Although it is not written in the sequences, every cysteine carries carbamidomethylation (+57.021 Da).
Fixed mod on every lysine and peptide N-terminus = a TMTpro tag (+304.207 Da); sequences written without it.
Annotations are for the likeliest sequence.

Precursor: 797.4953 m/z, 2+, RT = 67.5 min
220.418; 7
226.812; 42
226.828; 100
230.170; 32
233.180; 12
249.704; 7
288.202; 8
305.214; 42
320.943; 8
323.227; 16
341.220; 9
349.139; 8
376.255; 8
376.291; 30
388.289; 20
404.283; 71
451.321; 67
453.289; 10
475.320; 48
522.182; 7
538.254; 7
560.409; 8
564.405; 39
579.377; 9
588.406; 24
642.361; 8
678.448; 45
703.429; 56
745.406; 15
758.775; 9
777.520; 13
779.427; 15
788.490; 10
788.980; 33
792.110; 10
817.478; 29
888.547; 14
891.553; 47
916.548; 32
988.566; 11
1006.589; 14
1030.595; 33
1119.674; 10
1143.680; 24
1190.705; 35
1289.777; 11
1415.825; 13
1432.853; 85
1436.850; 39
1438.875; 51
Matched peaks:
451.321 y1
564.405 y2
678.448 y3
777.520 y4
891.553 y5
1006.589 y6
1119.674 y7
1190.705 y8
404.283 b1
475.320 b2
588.406 b3
703.429 b4
817.478 b5
916.548 b6
1030.595 b7
1143.680 b8
988.566 y6-H2O
376.291 a1
560.409 a3
888.547 a6
788.490 precursor-H2O++
788.980 precursor-NH3++
305.214 cleaved tag
Likeliest peptide: VALDNVNIK (very high)
Modifications: only the fixed ones; Molecular formula: C59[13C]14H126N14[15N]4O20; Theoretical neutral mass: 1592.9747 Da; Matched intensity: 56%; Measured neutral mass: 1592.976 Da; Residues the ladder does not order: none

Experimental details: Proteins were cut into peptides with trypsin. The spectra were recorded on Orbitrap Fusion Lumos.